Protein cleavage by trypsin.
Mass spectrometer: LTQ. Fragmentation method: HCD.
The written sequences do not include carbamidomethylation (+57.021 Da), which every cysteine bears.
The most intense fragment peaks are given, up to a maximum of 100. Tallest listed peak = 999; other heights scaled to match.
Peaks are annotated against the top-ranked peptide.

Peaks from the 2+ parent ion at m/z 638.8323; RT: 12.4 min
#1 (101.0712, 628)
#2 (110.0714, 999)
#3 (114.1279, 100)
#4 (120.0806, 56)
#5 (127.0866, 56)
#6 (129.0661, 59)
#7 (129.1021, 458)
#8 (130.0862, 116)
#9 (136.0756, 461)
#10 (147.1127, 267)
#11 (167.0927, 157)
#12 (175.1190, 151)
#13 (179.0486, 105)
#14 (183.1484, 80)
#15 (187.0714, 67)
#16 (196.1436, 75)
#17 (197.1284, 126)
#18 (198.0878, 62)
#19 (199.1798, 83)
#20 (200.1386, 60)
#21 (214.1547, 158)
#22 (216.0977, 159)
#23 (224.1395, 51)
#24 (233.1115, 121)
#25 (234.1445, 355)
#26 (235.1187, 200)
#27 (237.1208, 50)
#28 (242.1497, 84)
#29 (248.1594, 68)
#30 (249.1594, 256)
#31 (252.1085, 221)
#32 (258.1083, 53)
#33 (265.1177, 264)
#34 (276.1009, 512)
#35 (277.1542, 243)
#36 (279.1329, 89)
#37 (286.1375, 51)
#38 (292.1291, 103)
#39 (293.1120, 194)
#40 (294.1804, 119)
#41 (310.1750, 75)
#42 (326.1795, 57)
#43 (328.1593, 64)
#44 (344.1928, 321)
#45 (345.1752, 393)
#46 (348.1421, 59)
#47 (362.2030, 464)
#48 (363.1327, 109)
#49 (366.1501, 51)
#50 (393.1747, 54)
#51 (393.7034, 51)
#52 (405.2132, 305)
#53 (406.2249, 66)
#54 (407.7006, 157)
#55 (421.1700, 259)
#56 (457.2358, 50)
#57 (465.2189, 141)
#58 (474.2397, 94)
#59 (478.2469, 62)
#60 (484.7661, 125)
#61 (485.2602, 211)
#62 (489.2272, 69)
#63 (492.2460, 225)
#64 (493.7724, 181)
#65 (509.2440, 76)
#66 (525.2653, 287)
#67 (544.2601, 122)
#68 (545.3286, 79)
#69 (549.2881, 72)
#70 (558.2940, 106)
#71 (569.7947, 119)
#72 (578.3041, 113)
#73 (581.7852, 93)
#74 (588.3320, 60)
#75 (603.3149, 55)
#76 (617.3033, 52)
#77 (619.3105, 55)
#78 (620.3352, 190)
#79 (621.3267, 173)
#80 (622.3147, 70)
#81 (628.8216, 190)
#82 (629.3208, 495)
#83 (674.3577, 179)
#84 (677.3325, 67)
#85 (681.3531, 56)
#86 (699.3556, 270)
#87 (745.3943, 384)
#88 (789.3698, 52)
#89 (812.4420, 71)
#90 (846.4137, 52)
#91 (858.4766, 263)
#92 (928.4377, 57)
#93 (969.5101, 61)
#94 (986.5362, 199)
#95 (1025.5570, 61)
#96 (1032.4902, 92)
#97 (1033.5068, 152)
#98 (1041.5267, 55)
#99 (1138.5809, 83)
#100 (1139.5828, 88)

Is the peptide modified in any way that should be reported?
No, none to report.

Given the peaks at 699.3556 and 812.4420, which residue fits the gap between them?
The gap comes to 113.0864. The residue that fits is leucine or isoleucine (L/I), residue mass 113.0841.

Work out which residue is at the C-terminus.
Lysine (K).

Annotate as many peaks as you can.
{"147.1127": "y1+ +K", "294.1804": "y2+ +F", "699.3556": "y6+", "812.4420": "y7+ +I", "1025.5570": "y9+ +NV", "1139.5828": "y10+ +N", "252.1085": "b2+ +HN", "366.1501": "b3+ +N", "465.2189": "b4+ +V", "578.3041": "b5+ +I", "846.4137": "b8+ +PNG", "492.2460": "b9++ +H", "129.1021": "y1-H2O+", "130.0862": "y1-NH3+", "277.1542": "y2-NH3+", "348.1421": "b3-H2O+", "110.0714": "H immonium", "120.0806": "F immonium"}

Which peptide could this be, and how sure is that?
HNNVIPNGHFK (firm)

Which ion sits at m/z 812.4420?
m/z 812.4420 is assigned as y7+, that is, the last 7 residues (IPNGHFK), charge 1+.

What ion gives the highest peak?
m/z 110.0714 is due to H immonium, that is, the immonium ion of histidine.